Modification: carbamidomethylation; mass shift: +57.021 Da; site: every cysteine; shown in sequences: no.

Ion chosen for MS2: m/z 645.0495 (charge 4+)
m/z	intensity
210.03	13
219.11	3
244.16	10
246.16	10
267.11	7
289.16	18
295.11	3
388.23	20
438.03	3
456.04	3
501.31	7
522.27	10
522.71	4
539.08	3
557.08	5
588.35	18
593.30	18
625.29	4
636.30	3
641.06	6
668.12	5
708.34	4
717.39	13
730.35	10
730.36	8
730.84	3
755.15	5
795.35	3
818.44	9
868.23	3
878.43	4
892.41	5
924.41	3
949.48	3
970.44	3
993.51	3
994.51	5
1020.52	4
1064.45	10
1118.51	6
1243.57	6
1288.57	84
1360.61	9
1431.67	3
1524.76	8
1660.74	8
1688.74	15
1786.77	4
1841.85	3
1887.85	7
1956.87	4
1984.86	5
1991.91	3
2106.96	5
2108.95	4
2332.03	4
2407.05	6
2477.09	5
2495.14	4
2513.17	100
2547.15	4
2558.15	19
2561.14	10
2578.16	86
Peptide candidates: {"VANGEPLPLSQSEVPM(ox)SGHAFEAR and a potassium ion in place of a proton (+37.956 Da), position not fixed by the fragments": "40%"}
Marked peaks: 246.16 = y2, 522.27 = y4, 593.30 = y5, 730.36 = y6, 1118.51 = y10, 1360.61 = b13, 1984.86 = b19, 1991.91 = y18-H2O, 2106.96 = y19, 2332.03 = b22, 2407.05 = y22

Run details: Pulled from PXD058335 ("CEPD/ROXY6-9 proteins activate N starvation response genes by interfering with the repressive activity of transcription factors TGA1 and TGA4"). Sample: Arabidopsis thaliana. Sample details: strain: Col-0; material: root; treatment: biotin 150 µM, 1 h; extract: streptavidin pull-down of biotinylated proteins. The digesting enzyme was trypsin. Instrument for these spectra: Q Exactive HF. Multiply charged fragments may be listed at their singly charged m/z, since the data were charge-deconvoluted.